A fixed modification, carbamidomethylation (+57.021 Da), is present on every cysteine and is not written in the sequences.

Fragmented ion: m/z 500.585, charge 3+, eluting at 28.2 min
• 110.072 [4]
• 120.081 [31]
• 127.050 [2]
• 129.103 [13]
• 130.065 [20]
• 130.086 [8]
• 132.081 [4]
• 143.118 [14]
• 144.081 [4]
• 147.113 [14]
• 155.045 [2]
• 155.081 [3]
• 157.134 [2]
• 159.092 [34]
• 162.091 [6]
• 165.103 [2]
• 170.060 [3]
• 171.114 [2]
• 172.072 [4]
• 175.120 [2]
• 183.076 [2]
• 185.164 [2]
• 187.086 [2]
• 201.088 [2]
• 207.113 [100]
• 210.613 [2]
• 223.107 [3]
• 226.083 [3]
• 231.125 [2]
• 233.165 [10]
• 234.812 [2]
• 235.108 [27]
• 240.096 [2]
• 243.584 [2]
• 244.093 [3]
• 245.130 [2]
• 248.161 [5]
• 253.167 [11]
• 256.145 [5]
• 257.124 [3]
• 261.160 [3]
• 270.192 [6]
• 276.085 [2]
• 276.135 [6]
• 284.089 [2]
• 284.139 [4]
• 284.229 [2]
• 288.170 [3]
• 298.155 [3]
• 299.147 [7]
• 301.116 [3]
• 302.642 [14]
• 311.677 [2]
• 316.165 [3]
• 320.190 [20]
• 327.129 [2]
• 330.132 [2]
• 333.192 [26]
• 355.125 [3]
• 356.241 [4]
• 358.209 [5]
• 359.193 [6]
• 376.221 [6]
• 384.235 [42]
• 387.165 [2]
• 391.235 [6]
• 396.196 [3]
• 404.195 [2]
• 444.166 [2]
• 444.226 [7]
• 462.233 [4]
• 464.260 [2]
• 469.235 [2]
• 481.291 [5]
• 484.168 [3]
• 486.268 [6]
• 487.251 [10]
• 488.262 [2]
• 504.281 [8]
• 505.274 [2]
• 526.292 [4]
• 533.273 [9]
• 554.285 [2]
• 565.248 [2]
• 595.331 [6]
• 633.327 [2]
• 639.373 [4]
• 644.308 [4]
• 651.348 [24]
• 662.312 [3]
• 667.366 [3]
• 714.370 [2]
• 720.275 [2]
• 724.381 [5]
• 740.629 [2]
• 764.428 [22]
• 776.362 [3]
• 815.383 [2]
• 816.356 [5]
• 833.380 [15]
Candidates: {"IRNPWGNEAEWK": "very strong"}
PTMs: none | Intensity explained: 33% | Cleavages seen: 10 of 11 | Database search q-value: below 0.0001 | Protein's organism: Echinococcus multilocularis | Neutral mass: 1498.733 Da | Stretches of unproven order: I1-R2
Labelled peaks: y1-18 at 129.103; y1-17 at 130.086; y1 at 147.113; immonium W at 159.092; y3-17(2+) at 223.107; b2-17 at 253.167; b2 at 270.192; internal-GNE at 301.116; y2-17 at 316.165; internal-EAE at 330.132; y2 at 333.192; a3 at 356.241; b3 at 384.235; internal-AEW at 387.165; y3-18 at 444.226; y3 at 462.233; b4-17 at 464.260; b4 at 481.291; y4 at 533.273; internal-RNPW at 554.285; a5 at 639.373; y5-18 at 644.308; y5 at 662.312; b5 at 667.366; b6 at 724.381; y6 at 776.362; y7-17 at 816.356; y7 at 833.380

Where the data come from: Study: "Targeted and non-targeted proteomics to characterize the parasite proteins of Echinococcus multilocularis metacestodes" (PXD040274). The sample was taken from Echinococcus multilocularis. Sample conditions: material: metacestode vesicle tissue; method: nanoLC C18, Q Exactive, data-dependent label-free. Protein cleavage by trypsin. The experiment used HCD for fragmentation.